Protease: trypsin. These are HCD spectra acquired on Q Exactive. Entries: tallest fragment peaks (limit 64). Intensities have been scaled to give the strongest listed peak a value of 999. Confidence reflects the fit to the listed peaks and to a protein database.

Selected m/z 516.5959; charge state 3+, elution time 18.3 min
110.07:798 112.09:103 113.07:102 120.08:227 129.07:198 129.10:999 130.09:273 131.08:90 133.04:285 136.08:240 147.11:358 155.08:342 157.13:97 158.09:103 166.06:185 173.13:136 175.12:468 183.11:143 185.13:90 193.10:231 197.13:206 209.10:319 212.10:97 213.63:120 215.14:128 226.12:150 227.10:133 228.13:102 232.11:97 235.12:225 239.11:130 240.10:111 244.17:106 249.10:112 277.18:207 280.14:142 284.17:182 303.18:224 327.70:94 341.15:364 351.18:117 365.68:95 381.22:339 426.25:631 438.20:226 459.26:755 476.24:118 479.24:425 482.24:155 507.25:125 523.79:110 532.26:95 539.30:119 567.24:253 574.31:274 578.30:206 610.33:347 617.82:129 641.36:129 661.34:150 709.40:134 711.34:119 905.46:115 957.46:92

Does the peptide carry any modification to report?
Reportable modification: yes; carbamidomethylation on C8.

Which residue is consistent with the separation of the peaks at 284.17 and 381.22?
The residue matching the gap of 97.05 is proline (P), residue mass 97.05.

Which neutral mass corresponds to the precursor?
1546.766 Da, from (m/z − 1.00728) × 3.

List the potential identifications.
AHAAQVTC(+57.02)VAASPHK [firm, 99%]

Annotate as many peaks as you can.
mz,ion
110.07,imm H
129.10,y1-H2O
130.09,y1-NH3
133.04,imm C(cam)
147.11,y1
209.10,b2
226.12,y4-NH3^2
280.14,b3
284.17,y2
351.18,b4
381.22,y3
479.24,b5
539.30,y5
578.30,b6
610.33,y6
661.34,b7-H2O
709.40,y7

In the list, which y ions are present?
y1, y2, y3, y5, y6 and y7.